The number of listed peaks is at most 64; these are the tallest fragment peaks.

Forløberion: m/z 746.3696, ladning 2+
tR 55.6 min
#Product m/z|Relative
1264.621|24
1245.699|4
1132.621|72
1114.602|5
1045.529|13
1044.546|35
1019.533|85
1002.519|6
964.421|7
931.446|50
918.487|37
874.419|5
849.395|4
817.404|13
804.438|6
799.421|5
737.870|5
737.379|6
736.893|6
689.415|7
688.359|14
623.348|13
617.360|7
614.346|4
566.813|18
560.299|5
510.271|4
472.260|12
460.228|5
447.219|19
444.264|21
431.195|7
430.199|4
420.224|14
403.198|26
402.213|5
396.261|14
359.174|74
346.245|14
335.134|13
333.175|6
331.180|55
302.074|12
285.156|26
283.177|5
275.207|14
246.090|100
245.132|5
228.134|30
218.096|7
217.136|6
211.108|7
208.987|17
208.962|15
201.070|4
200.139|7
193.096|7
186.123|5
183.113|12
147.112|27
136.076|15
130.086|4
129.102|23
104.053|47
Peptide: LNGYINEQINGEK
Confidence: high
PTMs: none
Elemental formula: C64H102N18O23
Theoretical neutral mass: 1490.7365 Da
Precursor error: -8.0 ppm
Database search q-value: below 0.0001
Order taken from the database: L1-N2, Y4-I5, G11-E12
Assigned peaks:
y1 147.11
y3 333.18
y4 447.22
y5 560.30
y6 688.36
y7 817.40
y8 931.45
y11 1264.62
b2 228.13
b3 285.16
b9 1045.53
y1-18 129.10
y1-17 130.09
b2-17 211.11
b4-17 431.20
a2 200.14
int. NGY 335.13
imm(Y) 136.08

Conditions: Experimental condition: organism: Liquorilactobacillus hordei; strain: TMW 1.1822; material: whole culture cells; treatment: none (single culture); time: 10 hour; medium: water kefir medium. Enzyme used for proteolysis: trypsin. These are HCD spectra acquired on Q Exactive HF.